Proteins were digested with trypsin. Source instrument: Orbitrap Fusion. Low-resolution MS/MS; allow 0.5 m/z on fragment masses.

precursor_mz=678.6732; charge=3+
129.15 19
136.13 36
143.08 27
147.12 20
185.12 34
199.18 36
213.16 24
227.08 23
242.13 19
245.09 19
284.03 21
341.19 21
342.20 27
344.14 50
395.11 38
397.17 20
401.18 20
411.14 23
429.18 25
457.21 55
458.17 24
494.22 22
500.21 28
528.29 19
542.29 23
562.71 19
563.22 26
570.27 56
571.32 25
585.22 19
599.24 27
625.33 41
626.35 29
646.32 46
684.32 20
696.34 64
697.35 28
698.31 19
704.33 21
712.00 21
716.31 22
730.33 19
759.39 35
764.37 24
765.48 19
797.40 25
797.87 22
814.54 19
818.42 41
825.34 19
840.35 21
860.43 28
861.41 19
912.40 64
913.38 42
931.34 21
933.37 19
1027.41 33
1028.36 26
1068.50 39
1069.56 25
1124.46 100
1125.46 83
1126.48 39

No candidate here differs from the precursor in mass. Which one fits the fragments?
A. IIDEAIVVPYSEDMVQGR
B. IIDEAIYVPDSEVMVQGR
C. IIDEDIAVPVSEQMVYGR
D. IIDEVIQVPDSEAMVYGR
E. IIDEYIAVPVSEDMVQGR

Which one? D, IIDEVIQVPDSEAMVYGR.

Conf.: probable, 90%
Annotated peaks:
imm. Y	136.13
a2	199.18
b2	227.08
b3	342.20
y3	395.11
y4	494.22
a5	542.29
y10(2+)	563.22
b5	570.27
b5 13C	571.32
y5	625.33
y6	696.34
y6 13C	697.35
y7	825.34
y8	912.40
y8 13C	913.38
y9	1027.41
y9 13C	1028.36
y10	1124.46
y10 13C	1125.46